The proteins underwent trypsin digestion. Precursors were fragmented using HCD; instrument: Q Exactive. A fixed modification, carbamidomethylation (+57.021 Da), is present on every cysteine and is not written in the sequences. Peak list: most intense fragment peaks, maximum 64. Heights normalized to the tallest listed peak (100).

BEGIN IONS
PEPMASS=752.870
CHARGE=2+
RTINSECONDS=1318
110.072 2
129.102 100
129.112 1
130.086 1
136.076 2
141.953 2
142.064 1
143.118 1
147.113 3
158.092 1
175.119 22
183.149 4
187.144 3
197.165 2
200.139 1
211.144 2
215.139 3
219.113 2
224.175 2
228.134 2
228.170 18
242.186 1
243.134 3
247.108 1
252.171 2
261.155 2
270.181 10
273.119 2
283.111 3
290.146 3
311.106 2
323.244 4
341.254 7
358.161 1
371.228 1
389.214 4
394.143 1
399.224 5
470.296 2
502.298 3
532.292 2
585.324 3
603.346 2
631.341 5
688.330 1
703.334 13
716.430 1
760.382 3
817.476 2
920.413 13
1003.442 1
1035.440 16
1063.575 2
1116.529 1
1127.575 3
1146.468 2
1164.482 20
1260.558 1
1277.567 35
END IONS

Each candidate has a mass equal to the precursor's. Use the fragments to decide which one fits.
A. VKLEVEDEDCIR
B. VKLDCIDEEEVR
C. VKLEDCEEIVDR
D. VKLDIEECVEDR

C, VKLEDCEEIVDR. In terms of matched b and y ions, the counts are 8 for A, 6 for B, 17 for C and 7 for D.

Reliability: 0.99
Marked peaks: 1277.567 y10, 175.119 y1, 1164.482 y9, 228.170 b2, 1035.440 y8, 703.334 y11^2+, 920.413 y7, 341.254 b3, 631.341 y5, 323.244 b3-H2O, 389.214 y3, 502.298 y4, 290.146 y2, 215.139 LE-CO internal, 585.324 b5, 760.382 y6, 243.134 LE internal, 211.144 b2-NH3, 1146.468 y9-H2O, 273.119 y2-NH3, 470.296 b4, 371.228 KLE internal, 158.092 y1-NH3, 242.186 KL internal, 358.161 LED internal, 1116.529 b9, 129.112 R immonium, 1003.442 b8